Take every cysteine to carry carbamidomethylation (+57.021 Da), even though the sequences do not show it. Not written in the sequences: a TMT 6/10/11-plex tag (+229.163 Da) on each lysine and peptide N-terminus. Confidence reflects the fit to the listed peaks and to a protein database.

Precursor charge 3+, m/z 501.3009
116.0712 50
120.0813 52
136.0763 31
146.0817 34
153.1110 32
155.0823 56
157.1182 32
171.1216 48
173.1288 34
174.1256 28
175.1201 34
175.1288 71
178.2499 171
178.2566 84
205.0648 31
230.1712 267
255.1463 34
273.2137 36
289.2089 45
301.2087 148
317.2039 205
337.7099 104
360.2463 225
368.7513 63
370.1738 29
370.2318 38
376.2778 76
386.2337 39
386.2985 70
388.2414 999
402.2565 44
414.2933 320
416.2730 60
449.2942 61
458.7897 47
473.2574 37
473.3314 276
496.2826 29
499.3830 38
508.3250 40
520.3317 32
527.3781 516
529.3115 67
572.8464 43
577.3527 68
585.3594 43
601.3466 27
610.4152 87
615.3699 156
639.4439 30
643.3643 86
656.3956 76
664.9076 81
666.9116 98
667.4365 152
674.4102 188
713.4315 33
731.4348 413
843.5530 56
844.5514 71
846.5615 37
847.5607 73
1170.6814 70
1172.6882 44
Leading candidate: not identified
Measured neutral mass: 1500.881 Da

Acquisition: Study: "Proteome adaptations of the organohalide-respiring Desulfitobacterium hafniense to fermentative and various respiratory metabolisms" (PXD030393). The sample was prepared from Desulfitobacterium hafniense DCB-2. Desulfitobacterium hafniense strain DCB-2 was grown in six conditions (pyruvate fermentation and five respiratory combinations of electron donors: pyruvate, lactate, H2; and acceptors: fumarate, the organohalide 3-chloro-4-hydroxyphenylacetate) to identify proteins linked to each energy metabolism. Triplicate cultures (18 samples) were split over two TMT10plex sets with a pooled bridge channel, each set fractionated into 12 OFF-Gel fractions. Sample conditions: strain: DCB-2; material: cells; extract: OFF-Gel peptide fraction; fraction: 08. Protease used: trypsin. Fragmentation by HCD; spectra measured on Orbitrap Fusion Lumos.